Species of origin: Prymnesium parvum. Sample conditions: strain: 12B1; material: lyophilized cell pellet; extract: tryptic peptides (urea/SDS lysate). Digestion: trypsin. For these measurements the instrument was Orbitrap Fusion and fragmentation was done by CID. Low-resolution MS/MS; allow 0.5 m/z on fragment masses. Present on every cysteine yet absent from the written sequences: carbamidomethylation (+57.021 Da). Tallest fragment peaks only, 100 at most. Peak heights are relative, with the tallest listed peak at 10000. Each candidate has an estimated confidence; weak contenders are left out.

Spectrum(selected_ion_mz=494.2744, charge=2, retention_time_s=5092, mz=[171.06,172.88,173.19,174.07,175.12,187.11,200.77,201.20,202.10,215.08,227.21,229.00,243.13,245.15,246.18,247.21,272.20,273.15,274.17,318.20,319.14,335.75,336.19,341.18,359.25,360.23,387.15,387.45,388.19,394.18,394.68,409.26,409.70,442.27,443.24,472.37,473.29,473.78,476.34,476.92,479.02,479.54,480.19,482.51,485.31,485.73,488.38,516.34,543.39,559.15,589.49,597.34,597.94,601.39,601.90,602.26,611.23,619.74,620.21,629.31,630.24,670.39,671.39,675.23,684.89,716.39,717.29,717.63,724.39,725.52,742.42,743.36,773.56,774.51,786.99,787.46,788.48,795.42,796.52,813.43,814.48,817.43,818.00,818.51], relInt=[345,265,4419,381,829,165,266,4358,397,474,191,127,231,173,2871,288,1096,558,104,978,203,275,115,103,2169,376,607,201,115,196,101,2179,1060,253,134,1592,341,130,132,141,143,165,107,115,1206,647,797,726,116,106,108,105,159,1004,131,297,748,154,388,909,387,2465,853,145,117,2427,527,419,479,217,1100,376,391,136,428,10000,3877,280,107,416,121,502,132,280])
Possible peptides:
  SLADELLAR | very high
Calculated monoisotopic mass: 986.5397 Da | Share of listed intensity explained: 69% | Backbone bonds with an ion: 7 of 8 | Taxon: Prymnesium parvum | Precursor neutral mass: 986.534 Da
Peak assignments:
  173.19 a2+
  175.12 y1+
  201.20 b2+
  246.18 y2+
  272.20 b3+
  359.25 y3+
  360.23 y3+ M+1
  387.15 b4+
  472.37 y4+
  473.29 y4+ M+1
  485.31 precursor-H2O++
  516.34 b5+
  601.39 y5+
  611.23 b6-H2O+
  629.31 b6+
  630.24 b6+ M+1
  716.39 y6+
  717.29 y6+ M+1
  724.39 b7-H2O+
  725.52 b7-H2O+ M+1
  742.42 b7+
  743.36 b7+ M+1
  787.46 y7+
  788.48 y7+ M+1
  795.42 b8-H2O+
  796.52 b8-H2O+ M+1
  813.43 b8+
  814.48 b8+ M+1